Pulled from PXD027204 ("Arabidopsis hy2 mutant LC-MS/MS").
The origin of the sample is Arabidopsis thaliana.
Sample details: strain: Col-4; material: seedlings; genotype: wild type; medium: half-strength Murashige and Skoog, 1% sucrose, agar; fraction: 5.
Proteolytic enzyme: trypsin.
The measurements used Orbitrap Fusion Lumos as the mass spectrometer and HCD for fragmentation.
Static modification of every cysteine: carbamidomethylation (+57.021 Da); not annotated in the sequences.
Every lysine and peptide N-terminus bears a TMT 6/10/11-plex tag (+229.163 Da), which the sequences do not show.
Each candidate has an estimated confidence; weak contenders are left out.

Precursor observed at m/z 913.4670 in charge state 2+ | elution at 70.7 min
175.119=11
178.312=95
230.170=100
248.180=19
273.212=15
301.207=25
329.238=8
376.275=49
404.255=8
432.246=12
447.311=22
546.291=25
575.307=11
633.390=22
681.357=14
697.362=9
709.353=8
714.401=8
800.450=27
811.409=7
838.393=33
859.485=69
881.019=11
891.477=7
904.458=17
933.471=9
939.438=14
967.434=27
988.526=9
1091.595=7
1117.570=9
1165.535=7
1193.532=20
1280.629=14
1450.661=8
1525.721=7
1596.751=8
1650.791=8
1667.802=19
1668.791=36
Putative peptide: AMNYEEPEWAK
Reliability: confident, 99%
Molecular formula: C77[13C]8H126N16[15N]2O24S
Theoretical neutral mass: 1824.9122 Da
Share of listed intensity explained: 63%
Bond coverage: 9 of 10
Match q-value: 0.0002
Precursor neutral mass: 1824.919 Da
Order not shown by the fragments: P7-E8
Peak annotations: cleaved tag at 230.170 | y5 at 859.485 | y1 at 376.275 | b5 at 838.393 | b6 at 967.434 | b1 at 301.207 | b3 at 546.291 | y2 at 447.311 | y3 at 633.390 | b8 at 1193.532 | p-H2O²⁺ at 904.458 | a1 at 273.212 | a4 at 681.357 | y8 at 1280.629 | a6 at 939.438 | b2 at 432.246 | y7 at 1117.570 | y6 at 988.526 | a2 at 404.255 | b4 at 709.353 | a8 at 1165.535 | y10 at 1525.721